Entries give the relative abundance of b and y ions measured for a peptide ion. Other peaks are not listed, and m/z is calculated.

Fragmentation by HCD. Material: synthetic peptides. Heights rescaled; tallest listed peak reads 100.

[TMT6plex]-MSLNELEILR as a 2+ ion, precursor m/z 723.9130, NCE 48
175.119, 100 "y1"
288.203, 13 "y2"
361.211, 36 "b1"
401.287, 24 "y3"
448.243, 43 "b2"
530.330, 5 "y4"
561.327, 26 "b3"
643.414, 15 "y5"
675.370, 51 "b4"
772.456, 5 "y6"
804.412, 71 "b5"
886.499, 4 "y7"
917.496, 19 "b6"
1046.539, 11 "b7"
1086.615, 4 "y9"

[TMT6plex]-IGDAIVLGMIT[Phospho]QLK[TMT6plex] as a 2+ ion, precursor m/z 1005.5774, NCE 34
343.254, 27 "b1"
376.276, 54 "y1"
400.276, 8 "b2"
489.360, 23 "y2"
515.303, 100 "b3"
586.340, 41 "b4"
617.418, 36 "y3"
699.424, 53 "b5"
798.492, 57 "b6"
911.576, 48 "b7"
968.598, 24 "b8"
1099.638, 31 "b9"
1212.722, 18 "b10"
1311.731, 4 "y9"
1424.815, 5 "y10"
1495.852, 4 "y11"

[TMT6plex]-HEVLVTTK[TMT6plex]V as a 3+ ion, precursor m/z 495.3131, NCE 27
118.086, 2 "y1"
248.639, 5 "b2^2"
288.700, 1 "y3^2"
298.174, 45 "b3^2"
339.223, 8 "y4^2"
354.716, 100 "b4^2"
367.229, 3 "b1"
388.758, 2 "y5^2"
404.250, 31 "b5^2"
454.774, 17 "b6^2"
475.344, 35 "y2"
496.272, 19 "b2"
505.298, 1 "b7^2"
576.392, 44 "y3"
595.340, 56 "b3"
677.440, 79 "y4"
683.927, 1 "b8^2"
708.424, 61 "b4"
776.508, 19 "y5"
807.493, 17 "b5"
889.592, 3 "y6"
908.540, 1 "b6"

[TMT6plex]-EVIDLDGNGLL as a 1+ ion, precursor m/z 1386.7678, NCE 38
359.213, 86 "b1"
458.281, 73 "b2"
571.365, 27 "b3"
686.392, 100 "b4"
799.476, 9 "b5"
914.503, 32 "b6"
971.525, 6 "b7"
1085.568, 8 "b8"
1142.589, 7 "b9"

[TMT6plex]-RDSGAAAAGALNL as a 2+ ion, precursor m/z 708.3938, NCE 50
132.102, 9 "y1"
246.145, 7 "y2"
386.271, 18 "b1"
394.217, 87 "b6^2"
429.735, 100 "b7^2"
465.254, 35 "b8^2"
493.764, 31 "b9^2"
501.298, 9 "b2"
588.330, 5 "b3"
645.352, 8 "b4"
716.389, 21 "b5"
787.426, 33 "b6"
858.463, 19 "b7"
929.500, 7 "b8"
986.522, 17 "b9"
1057.559, 3 "b10"

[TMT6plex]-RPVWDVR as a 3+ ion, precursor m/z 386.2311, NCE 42
175.119, 47 "y1"
193.639, 4 "b1^2"
242.166, 2 "b2^2"
274.187, 100 "y2"
291.700, 3 "b3^2"
384.740, 3 "b4^2"
386.271, 3 "b1"
389.214, 8 "y3"
442.253, 22 "b5^2"
483.324, 1 "b2"
575.294, 6 "y4"
582.393, 2 "b3"
674.362, 2 "y5"
771.415, 4 "y6"

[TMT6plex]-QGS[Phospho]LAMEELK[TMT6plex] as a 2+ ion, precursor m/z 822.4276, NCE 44
358.229, 85 "b1"
376.276, 100 "y1"
415.250, 48 "b2"
489.360, 43 "y2"
618.402, 26 "y3"
747.445, 16 "y4"
878.485, 18 "y5"
949.523, 13 "y6"

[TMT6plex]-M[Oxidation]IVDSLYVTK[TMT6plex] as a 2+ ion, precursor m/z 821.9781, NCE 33
376.276, 73 "y1"
377.206, 59 "b1"
477.323, 100 "y2"
490.290, 31 "b2"
576.392, 54 "y3"
589.358, 23 "b3"
704.385, 45 "b4"
739.455, 60 "y4"
791.417, 17 "b5"
852.539, 22 "y5"
904.501, 17 "b6"
939.571, 93 "y6"
1054.598, 38 "y7"
1067.564, 13 "b7"
1153.667, 33 "y8"
1166.633, 10 "b8"
1266.751, 23 "y9"

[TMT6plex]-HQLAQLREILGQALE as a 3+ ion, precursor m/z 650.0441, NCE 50
148.060, 87 "y1"
248.147, 28 "b2^2"
261.145, 24 "y2"
304.690, 23 "b3^2"
340.208, 14 "b4^2"
367.229, 100 "b1"
404.237, 40 "b5^2"
460.779, 10 "b6^2"
495.288, 88 "b2"
538.830, 45 "b7^2"
603.351, 72 "b8^2"
608.372, 43 "b3"
659.893, 17 "b9^2"
679.409, 42 "b4"
716.435, 9 "b10^2"
744.946, 11 "b11^2"
807.467, 34 "b5"
808.975, 7 "b12^2"
920.552, 11 "b6"
1431.863, 9 "b10"

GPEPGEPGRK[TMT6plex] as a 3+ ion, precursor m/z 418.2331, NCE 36
155.081, 36 "b2"
284.124, 11 "b3"
343.729, 33 "y4^2"
376.276, 9 "y1"
436.761, 14 "y6^2"
485.288, 100 "y7^2"
549.809, 10 "y8^2"
686.451, 2 "y4"
872.515, 1 "y6"

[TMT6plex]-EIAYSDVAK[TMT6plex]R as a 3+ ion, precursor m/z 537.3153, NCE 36
175.119, 19 "y1"
302.211, 3 "y3^2"
351.745, 100 "y4^2"
359.213, 19 "b1"
409.258, 3 "y5^2"
452.774, 2 "y6^2"
472.297, 15 "b2"
534.306, 4 "y7^2"
543.334, 33 "b3"
569.825, 9 "y8^2"
603.414, 2 "y3"
626.367, 20 "y9^2"
702.482, 4 "y4"
706.397, 12 "b4"
718.414, 16 "b9^2"
793.429, 4 "b5"
817.509, 2 "y5"
904.541, 5 "y6"
908.456, 48 "b6"
1007.525, 3 "b7"
1067.605, 5 "y7"
1078.562, 3 "b8"
1138.642, 5 "y8"
1251.726, 1 "y9"